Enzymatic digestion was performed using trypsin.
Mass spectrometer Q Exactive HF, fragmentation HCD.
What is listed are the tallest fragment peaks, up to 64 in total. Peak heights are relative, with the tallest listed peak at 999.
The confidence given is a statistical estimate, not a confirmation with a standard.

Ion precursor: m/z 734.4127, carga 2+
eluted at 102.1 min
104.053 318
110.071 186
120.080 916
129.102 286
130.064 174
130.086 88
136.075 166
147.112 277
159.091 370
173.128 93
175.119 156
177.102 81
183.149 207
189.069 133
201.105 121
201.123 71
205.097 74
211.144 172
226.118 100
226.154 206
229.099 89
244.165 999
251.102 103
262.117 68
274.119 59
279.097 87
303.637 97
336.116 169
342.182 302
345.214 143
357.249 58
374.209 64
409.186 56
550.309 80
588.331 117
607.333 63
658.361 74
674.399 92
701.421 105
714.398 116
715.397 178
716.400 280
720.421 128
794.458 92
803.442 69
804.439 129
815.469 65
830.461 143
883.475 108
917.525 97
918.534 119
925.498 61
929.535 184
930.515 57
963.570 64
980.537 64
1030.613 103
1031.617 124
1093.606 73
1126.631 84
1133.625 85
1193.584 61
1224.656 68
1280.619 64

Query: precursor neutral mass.
1466.811 Da, i.e. (m/z − 1.00728) × 2.

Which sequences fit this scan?
* MPLYGLHLWLPK (near certain, 99%)

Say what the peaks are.
104.053 [immonium M]; 110.071 [immonium H]; 129.102 [y_1-H2O]; 130.086 [y_1-NH3]; 136.075 [immonium Y]; 147.112 [y_1]; 159.091 [immonium W]; 201.105 [a_2]; 226.154 [y_2-H2O]; 229.099 [b_2]; 244.165 [y_2]; 342.182 [b_3]; 357.249 [y_3]; 374.209 [internal PLY]; 550.309 [internal LHLW]; 925.498 [b_8]; 963.570 [y_8]; 1126.631 [y_9]; 1224.656 [b_10]

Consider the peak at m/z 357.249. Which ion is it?
The identity of the m/z 357.249 peak is y_3: the last 3 residues (LPK), charge 1+.

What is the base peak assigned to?
m/z: 244.165 | Ion: y_2 | Description: the last 2 residues (PK), charge 1+

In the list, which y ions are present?
y1, y2, y3, y8 and y9.